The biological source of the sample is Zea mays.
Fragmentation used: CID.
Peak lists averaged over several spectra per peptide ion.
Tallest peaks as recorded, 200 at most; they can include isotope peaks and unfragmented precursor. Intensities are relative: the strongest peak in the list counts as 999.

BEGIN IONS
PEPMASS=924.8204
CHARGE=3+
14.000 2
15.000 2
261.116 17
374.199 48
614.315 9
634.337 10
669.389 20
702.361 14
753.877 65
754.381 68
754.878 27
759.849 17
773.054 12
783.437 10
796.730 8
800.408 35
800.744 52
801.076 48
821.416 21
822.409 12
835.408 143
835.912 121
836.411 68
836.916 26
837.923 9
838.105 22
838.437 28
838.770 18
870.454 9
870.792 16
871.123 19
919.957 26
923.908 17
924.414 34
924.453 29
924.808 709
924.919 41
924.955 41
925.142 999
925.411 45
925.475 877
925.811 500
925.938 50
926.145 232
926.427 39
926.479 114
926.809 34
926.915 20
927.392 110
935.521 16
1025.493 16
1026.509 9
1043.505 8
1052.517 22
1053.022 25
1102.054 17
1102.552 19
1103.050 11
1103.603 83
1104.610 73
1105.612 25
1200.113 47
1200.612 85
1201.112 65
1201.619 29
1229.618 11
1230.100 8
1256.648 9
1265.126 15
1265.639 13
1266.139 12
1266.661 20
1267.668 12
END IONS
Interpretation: YPLPVVNATSGAGAAHYPAPNPAVAAAPK
Match probability: 90%
Elemental formula: C127H194N34O36; Share of listed intensity explained: 83%; Bond coverage: 12 of 28
Annotation: 261.116 b2, 374.199 b3, 669.389 b6, 702.361 y14++, 753.877 b16++, 754.381 b16++ iso1, 754.878 b16++ iso2, 783.437 b7, 800.408 y26+++, 800.744 y26+++ iso1, 801.076 y26+++ iso2, 835.408 b17++, 835.912 b17++ iso1, 836.411 b17++ iso2, 836.916 b17++ iso3, 838.105 y27+++, 838.437 y27+++ iso1, 838.770 y27+++ iso2, 870.454 y28+++, 870.792 y28+++ iso1, 871.123 y28+++ iso2, 924.808 p+++, 925.142 p+++ iso1, 925.475 p+++ iso2, 925.811 p+++ iso3, 935.521 y10, 1025.493 b10-NH3, 1026.509 b10-NH3 iso1, 1043.505 y23-H2O++, 1052.517 y23++, 1053.022 y23++ iso1, 1102.054 y24++, 1102.552 y24++ iso1, 1103.050 y24++ iso2, 1103.603 y12, 1104.610 y12 iso1, 1105.612 y12 iso2, 1200.113 y26++, 1200.612 y26++ iso1, 1201.112 y26++ iso2, 1201.619 y26++ iso3, 1229.618 b26++, 1230.100 b26++ iso1, 1256.648 y27++, 1265.126 b27++, 1265.639 b27++ iso1, 1266.139 b27++ iso2, 1266.661 y13, 1267.668 y13 iso1